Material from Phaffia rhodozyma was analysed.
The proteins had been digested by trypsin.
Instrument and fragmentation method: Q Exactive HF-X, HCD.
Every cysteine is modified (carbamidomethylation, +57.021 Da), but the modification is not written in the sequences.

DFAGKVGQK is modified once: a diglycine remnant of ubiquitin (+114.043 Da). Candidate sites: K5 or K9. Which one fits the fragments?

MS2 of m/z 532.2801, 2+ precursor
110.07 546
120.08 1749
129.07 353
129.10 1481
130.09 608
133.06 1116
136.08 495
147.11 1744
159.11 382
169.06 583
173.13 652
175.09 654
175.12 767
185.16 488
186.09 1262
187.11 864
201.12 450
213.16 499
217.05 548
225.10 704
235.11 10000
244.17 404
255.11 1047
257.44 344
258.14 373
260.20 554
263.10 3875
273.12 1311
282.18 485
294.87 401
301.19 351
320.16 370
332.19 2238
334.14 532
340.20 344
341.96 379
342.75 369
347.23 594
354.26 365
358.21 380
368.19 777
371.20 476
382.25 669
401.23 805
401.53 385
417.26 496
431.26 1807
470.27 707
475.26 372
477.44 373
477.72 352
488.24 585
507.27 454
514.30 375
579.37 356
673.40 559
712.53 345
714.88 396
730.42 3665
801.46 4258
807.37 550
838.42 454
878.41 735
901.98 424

The modification lies on K5, hence DFAGK[GG]VGQK. The modification must be on K5, not on K9, to fit y1 at 147.11, y3 at 332.19 and y4 at 431.26.

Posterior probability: 99%
Annotation: 147.11 -> y1 +K, 332.19 -> y3 +GQ, 431.26 -> y4 +V, 673.40 -> y5 +K[GG], 730.42 -> y6 +G, 801.46 -> y7 +A, 401.23 -> y7^2, 263.10 -> b2 +DF, 334.14 -> b3 +A, 129.10 -> y1-18, 130.09 -> y1-17, 258.14 -> y2-17, 235.11 -> a2, 129.07 -> internal AG, 186.09 -> internal GQ, 371.20 -> internal AGK[GG], 470.27 -> internal AGK[GG]V, 120.08 -> imm(F)